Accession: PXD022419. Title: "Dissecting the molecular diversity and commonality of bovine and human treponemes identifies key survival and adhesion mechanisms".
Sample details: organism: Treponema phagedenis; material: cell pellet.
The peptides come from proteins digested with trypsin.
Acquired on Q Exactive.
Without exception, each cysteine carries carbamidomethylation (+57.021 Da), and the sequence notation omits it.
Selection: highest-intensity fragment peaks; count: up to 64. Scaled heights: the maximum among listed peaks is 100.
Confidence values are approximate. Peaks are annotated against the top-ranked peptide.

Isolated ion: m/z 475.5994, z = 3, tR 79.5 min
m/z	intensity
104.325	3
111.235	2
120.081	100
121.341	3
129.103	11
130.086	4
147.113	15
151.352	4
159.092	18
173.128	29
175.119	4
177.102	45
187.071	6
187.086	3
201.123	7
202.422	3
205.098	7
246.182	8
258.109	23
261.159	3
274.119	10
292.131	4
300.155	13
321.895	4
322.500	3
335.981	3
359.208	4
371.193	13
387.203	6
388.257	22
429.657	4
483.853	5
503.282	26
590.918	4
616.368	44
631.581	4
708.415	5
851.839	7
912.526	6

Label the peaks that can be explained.
147.113 [y1 +K], 246.182 [y2 +V], 388.257 [y4 +AA], 503.282 [y5 +D], 616.368 [y6 +L], 205.098 [b2 +GF], 292.131 [b3 +S], 129.103 [y1-H2O], 130.086 [y1-NH3], 187.086 [b2-H2O], 274.119 [b3-H2O], 387.203 [b4-H2O], 177.102 [a2], 173.128 [internal SI-CO], 187.071 [internal DA], 201.123 [internal SI], 258.109 [internal DAA], 261.159 [internal IF], 300.155 [internal LDA], 371.193 [internal LDAA], 120.081 [F immonium]

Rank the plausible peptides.
GFSIFGSILDAAVK (confident, 99%)

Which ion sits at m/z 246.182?
m/z: 246.182 | Ion: y2 | Description: the last 2 residues (VK), charge 1+

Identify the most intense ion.
For m/z 120.081, the assignment is F immonium: the immonium ion of phenylalanine.